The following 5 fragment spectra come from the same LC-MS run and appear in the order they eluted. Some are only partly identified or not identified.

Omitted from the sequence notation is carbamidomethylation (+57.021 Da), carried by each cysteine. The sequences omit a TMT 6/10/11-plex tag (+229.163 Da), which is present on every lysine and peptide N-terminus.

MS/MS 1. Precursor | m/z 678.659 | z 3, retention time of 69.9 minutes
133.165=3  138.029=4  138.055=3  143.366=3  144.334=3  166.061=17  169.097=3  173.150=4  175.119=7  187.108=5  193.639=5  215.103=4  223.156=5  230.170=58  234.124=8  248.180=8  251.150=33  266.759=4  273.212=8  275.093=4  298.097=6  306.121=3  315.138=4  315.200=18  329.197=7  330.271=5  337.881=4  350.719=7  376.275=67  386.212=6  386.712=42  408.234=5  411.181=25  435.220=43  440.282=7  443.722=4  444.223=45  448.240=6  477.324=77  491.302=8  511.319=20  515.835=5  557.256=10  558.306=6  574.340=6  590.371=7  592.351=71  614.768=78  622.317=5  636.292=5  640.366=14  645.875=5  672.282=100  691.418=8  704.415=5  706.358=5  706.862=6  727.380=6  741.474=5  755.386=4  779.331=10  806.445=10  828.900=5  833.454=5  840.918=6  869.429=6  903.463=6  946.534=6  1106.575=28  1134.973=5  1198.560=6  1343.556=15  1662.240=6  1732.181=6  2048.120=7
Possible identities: {"RAAEDD[Dehydrated]EDDDVDTK": 0.65, "RAAEDDED[Dehydrated]DDVDTK": 0.10, "RAAEDDEDD[Dehydrated]DVDTK": 0.05}
Neutral mass: 2032.955 Da
Fragment ions, taking the likeliest candidate:
  672.282 b10(2+)
  614.768 b9(2+)
  477.324 y2
  592.351 y3
  376.275 y1
  230.170 tag ion
  435.220 b6(2+)
  386.712 b5(2+)
  511.319 b3-NH3
  1343.556 b10
  640.366 b4-NH3
  557.256 b8(2+)
  779.331 b12(2+)
  806.445 y5
  691.418 y4
  329.197 b4(2+)
  440.282 b2-NH3
  574.340 y3-H2O
  903.463 y6-H2O
  869.429 b6
  187.108 int. DV-CO
  193.639 b1(2+)
  755.386 b5-NH3
  215.103 int. DV

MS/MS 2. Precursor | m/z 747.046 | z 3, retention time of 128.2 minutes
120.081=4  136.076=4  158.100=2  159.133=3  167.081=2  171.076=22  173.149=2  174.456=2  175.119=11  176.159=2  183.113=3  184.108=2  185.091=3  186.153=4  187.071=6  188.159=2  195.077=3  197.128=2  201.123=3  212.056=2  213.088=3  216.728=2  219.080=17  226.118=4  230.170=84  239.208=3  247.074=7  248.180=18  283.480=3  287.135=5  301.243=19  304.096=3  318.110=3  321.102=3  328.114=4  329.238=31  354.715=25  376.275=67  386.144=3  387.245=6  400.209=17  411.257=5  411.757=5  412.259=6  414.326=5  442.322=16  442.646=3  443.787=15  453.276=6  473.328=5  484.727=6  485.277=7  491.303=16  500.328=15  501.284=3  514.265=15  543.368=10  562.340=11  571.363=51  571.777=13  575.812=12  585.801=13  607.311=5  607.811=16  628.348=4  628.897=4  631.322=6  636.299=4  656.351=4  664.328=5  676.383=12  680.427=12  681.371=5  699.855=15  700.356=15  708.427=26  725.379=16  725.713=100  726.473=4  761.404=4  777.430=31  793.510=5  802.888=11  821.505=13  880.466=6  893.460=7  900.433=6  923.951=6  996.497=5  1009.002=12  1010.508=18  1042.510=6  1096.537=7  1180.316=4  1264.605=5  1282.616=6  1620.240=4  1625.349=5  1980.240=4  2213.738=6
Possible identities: {"VIEHIM[Oxidation]EDLDTNADK, carrying a sodium ion in place of a proton (+21.982 Da) at an undetermined site": 0.90}
Neutral mass: 2238.116 Da
Fragment ions:
  725.713 precursor-CH4SO(3+)
  230.170 tag ion
  376.275 y1
  571.363 b3
  329.238 b1
  777.430 y5
  708.427 b4
  354.715 b4(2+)
  301.243 a1
  491.303 y2
  442.322 b2
  514.265 y7(2+)
  571.777 y8(2+)
  821.505 b5
  680.427 a4
  676.383 y4
  562.340 y3
  543.368 a3
  414.326 a2
  287.135 int. TNA
  411.257 b5(2+)
  793.510 a5
  636.299 y9(2+)

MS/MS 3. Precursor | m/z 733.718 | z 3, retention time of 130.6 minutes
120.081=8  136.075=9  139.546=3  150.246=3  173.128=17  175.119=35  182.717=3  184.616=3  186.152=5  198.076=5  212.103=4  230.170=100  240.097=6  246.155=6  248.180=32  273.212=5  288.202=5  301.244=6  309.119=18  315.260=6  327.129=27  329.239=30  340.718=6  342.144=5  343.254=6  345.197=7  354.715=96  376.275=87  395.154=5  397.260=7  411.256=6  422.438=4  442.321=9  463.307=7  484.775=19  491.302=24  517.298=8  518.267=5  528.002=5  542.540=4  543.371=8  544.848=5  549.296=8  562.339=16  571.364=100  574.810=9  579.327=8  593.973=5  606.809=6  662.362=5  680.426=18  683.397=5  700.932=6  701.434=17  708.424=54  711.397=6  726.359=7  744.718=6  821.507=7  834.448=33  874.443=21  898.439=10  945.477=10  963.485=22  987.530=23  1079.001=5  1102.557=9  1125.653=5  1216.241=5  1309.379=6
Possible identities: {"VIEHIM[Oxidation]EDLD[Dehydrated]TNADK": 0.80, "VIEHIM[Oxidation]EDLDT[Dehydrated]NADK": 0.10}
Neutral mass: 2198.132 Da
Fragment ions, taking the likeliest candidate:
  230.170 tag ion
  571.364 b3
  354.715 b4(2+)
  376.275 y1
  708.424 b4
  329.239 b1
  491.302 y2
  987.530 y7
  874.443 y6
  484.775 b6(2+)
  680.426 a4
  562.339 y3
  1102.557 y8
  442.321 b2
  543.371 a3
  549.296 b7(2+)
  821.507 b5
  411.256 b5(2+)
  301.244 a1
  606.809 b8(2+)
  246.155 y2(2+)

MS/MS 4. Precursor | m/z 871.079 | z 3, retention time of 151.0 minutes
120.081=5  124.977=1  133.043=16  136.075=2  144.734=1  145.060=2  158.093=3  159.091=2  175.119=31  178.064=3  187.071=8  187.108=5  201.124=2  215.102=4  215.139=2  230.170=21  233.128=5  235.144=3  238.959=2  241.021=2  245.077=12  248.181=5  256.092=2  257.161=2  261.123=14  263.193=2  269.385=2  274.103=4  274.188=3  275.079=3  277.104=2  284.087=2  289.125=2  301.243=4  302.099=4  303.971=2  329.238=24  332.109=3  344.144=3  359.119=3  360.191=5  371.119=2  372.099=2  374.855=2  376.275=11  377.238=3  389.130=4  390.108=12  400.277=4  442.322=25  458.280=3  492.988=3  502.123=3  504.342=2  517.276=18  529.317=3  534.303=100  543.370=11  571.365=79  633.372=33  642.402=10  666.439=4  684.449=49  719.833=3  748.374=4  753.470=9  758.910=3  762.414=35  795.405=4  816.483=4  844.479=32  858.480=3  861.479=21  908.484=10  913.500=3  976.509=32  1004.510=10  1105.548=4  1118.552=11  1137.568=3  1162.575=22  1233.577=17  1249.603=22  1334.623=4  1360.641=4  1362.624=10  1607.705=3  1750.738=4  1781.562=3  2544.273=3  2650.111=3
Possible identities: {"VLELCCNDESGEDVEVPYVR": 0.99}
Mods: only the fixed ones
Neutral mass: 2610.215 Da
Order not shown by the fragments: P17-Y18
Fragment ions:
  534.303 y4
  571.365 b3
  684.449 b4
  762.414 y6
  633.372 y5
  976.509 y8
  844.479 b5
  175.119 y1
  442.322 b2
  329.238 b1
  1249.603 y11
  1162.575 y10
  230.170 tag ion
  861.479 y7
  517.276 y4-NH3
  1233.577 b8
  133.043 imm(C(cam))
  261.123 int. PY
  245.077 int. DE
  390.108 int. CND
  1118.552 b7
  543.370 a3
  1362.624 b9
  1004.510 b6
  187.071 int. GE
  233.128 int. PY-CO
  187.108 int. DV-CO
  360.191 int. VPY
  1334.623 a9
  1360.641 y12-H2O
  816.483 a5
  215.102 int. DV
  1750.738 b13
  1105.548 y9
  666.439 b4-H2O
  301.243 a1
  302.099 int. GED
  274.103 int. ESG
  389.130 int. DESG
  1607.705 y14
  275.079 int. CN
  359.119 int. NDE
  344.144 int. EDV
  274.188 y2
  158.093 y1-NH3
  332.109 int. DES
  284.087 int. GED-H2O
  136.075 imm(Y)
  257.161 y2-NH3
  256.092 int. ESG-H2O
  145.060 int. SG

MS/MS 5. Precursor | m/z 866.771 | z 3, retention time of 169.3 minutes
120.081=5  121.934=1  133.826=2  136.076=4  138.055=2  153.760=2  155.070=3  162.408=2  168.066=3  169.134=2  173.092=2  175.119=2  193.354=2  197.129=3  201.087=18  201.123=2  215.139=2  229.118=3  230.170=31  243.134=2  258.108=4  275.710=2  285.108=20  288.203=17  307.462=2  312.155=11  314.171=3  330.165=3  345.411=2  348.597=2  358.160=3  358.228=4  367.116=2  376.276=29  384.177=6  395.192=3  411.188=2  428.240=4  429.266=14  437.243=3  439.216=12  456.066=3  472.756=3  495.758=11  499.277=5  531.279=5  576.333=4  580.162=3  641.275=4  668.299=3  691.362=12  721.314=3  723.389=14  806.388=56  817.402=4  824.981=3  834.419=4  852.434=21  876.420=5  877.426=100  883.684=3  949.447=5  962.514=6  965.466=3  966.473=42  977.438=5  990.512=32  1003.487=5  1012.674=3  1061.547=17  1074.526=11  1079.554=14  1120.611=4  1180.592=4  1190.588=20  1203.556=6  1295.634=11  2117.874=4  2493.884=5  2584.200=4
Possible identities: {"QAFDDAIAELDTLNED[Dehydrated]SYK": 0.65, "QAFDDAIAELDTLNEDS[Dehydrated]YK": 0.25}
Neutral mass: 2597.291 Da
Fragment ions, taking the likeliest candidate:
  877.426 b6
  806.388 b5
  966.473 y6
  990.512 b7
  230.170 tag ion
  376.276 y1
  852.434 y5
  1190.588 b9
  201.087 int. AE
  1061.547 b8
  429.266 b2
  723.389 y4
  1079.554 y7
  691.362 b4
  312.155 int. LDT-H2O
  1295.634 y9
  962.514 a7
  531.279 y7-H2O(2+)
  949.447 y6-NH3
  120.081 imm(F)
  358.228 b1
  136.076 imm(Y)
  576.333 b3
  834.419 y5-H2O
  197.129 int. TL-H2O
  314.171 int. IAE
  358.160 int. ELD
  229.118 int. LD
  330.165 int. LDT
  173.092 int. AE-CO
  215.139 int. TL
  243.134 int. EL
  201.123 int. LD-CO

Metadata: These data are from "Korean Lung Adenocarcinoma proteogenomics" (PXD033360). The sample comes from Homo sapiens. Conditions of this sample: material: lung tissue; clinical group: never-smoker lung adenocarcinoma without EGFR or ALK alteration; extract: tryptic peptides, high-pH reversed-phase fraction, global proteome; fraction: 12. Peptides were produced with trypsin as the protease. The fragmentation method was HCD, and the measurements were made on Q Exactive.